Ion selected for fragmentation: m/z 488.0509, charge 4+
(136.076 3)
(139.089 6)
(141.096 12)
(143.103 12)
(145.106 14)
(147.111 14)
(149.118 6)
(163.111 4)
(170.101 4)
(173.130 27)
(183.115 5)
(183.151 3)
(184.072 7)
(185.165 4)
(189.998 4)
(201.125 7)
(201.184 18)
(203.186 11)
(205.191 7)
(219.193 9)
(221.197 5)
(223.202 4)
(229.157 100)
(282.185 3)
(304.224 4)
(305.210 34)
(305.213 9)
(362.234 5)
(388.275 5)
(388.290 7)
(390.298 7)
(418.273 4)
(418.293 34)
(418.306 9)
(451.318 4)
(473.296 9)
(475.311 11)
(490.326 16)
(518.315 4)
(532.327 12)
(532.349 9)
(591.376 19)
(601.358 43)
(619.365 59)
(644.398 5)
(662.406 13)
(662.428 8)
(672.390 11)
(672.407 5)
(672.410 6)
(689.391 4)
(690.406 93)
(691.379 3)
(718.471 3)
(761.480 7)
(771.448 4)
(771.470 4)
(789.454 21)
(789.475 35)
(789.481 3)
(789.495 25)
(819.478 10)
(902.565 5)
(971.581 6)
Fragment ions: 229.157 y2+ +PL | 718.471 y4+ +GK(itraq8) | 418.293 b1+ +(itraq8)-L | 475.311 b2+ +G | 532.349 b3+ +G | 619.365 b4+ +S | 690.406 b5+ +A | 789.475 b6+ +V | 902.565 b7+ +I | 601.358 b4-H2O+ | 672.390 b5-H2O+ | 771.470 b6-H2O+ | 971.581 b8-H2O+ | 390.298 a1+ | 591.376 a4+ | 761.480 a6+ | 490.326 internal-GK(itraq8) | 305.210 cleaved tag
First choice: (itraq8)-LGGSAVISLEGK(itraq8)PL (0.99)
PTMs: an iTRAQ 8-plex tag on the N-terminus and an iTRAQ 8-plex tag on K12; Formula: C74[13C]14H153N21[15N]2O25; Mass error: -3.8 ppm; Taxon: Mus musculus; Neutral mass: 1948.174 Da; Order not shown by the fragments: S8-E10, G11-K12, P13-L14

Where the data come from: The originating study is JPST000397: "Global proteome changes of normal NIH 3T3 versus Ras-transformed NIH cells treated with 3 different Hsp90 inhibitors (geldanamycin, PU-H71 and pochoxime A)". Biological source: Mus musculus. Proteins were cut into peptides with trypsin. The measurements were made on TripleTOF 5600.